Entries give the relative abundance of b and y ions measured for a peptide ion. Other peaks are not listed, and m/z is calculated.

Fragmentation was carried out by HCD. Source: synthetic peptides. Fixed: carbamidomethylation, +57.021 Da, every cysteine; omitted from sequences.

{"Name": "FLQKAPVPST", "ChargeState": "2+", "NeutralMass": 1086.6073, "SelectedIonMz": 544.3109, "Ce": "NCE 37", "mass": [120.066,207.098,261.160,304.150,343.205,389.218,403.219,500.271,517.313,588.350,685.403,699.404,784.472,827.462], "y": [12,19,18,100,8,17,1,6,7,23,8,3,12,2], "assignment": ["y1+","y2+","b2+","y3+","b6++","b3+","y4+","y5+","b4+","b5+","b6+","y7+","b7+","y8+"]}

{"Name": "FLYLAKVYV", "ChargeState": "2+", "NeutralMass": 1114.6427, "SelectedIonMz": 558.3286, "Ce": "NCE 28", "mass": [118.086,261.160,281.150,380.218,424.223,428.252,508.313,537.307,579.350,608.344,692.434,736.439,835.508,855.497,968.582,998.571], "y": [12,76,17,3,24,6,13,3,51,5,40,4,26,100,7,10], "assignment": ["y1+","b2+","y2+","y3+","b3+","y7++","y4+","b4+","y5+","b5+","y6+","b6+","b7+","y7+","y8+","b8+"]}

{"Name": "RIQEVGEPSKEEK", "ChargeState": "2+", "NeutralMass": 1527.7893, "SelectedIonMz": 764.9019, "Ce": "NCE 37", "mass": [147.113,276.155,405.198,527.294,626.362,627.328,683.383,691.849,717.378,812.426,996.511,1124.606,1253.648], "y": [9,18,13,16,13,28,13,23,17,100,19,34,13], "assignment": ["y1+","y2+","y3+","b4+","b5+","b11++","b6+","b12++","y6+","b7+","b9+","b10+","b11+"]}

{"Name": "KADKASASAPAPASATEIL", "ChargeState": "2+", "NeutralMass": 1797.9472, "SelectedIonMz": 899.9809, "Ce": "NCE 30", "mass": [132.102,245.186,315.166,514.298,548.293,583.812,627.328,662.846,672.367,713.370,759.400,777.892,801.435,830.437,834.434,927.489,969.525,998.527,1166.616,1253.648,1324.686,1554.776], "y": [5,22,9,9,9,17,8,23,19,38,19,81,31,84,46,10,17,100,27,10,14,12], "assignment": ["y1+","y2+","b3+","b5+","b12++","b13++","b14++","b15++","b7+","b16++","b8+","b17++","y8+","b9+","b18++","b10+","y10+","b11+","b13+","b14+","b15+","b17+"]}

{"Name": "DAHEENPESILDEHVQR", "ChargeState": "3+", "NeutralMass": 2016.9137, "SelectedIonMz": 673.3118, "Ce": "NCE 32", "mass": [175.119,187.071,270.156,303.178,324.130,334.677,348.633,392.191,397.159,402.246,448.733,453.173,461.680,505.197,505.275,539.305,548.791,582.215,613.312,661.839,668.347,696.258,718.860,783.374,808.845,847.903,896.458,922.354,1009.543,1096.575,1122.470,1225.617,1322.670,1350.581,1479.623], "y": [18,1,13,19,32,9,4,9,10,22,25,29,11,12,6,34,9,21,3,24,40,100,3,94,2,4,84,12,12,41,5,5,6,2,2], "assignment": ["y1+","b2+","y4++","y2+","b3+","y5++","b6++","y6++","b7++","y3+","y7++","b4+","b8++","b9++","y8++","y4+","y9++","b5+","y10++","y11++","y5+","b6+","y12++","y6+","b14++","y14++","y7+","b8+","y8+","y9+","b10+","y10+","y11+","b12+","b13+"]}

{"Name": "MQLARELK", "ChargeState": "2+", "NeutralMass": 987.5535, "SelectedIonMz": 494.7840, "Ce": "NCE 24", "mass": [147.113,260.106,260.197,365.189,365.235,373.190,389.239,421.731,429.264,444.228,545.341,600.329,616.378,729.371,729.462,842.455,857.520], "y": [49,100,96,7,7,17,3,9,50,2,8,4,48,55,93,51,21], "assignment": ["y1+","b2+","y2+","b6++","y6++","b3+","y3+","b7++","y7++","b4+","y4+","b5+","y5+","b6+","y6+","b7+","y7+"]}

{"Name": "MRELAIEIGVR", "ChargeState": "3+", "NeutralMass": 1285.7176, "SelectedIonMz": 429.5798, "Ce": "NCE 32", "mass": [175.119,222.650,274.187,288.149,301.160,331.209,417.191,444.293,530.276,573.336,601.313,686.420,714.397,843.439], "y": [25,3,5,4,2,72,9,68,22,87,100,23,26,24], "assignment": ["y1+","y4++","y2+","b2+","b5++","y3+","b3+","y4+","b4+","y5+","b5+","y6+","b6+","b7+"]}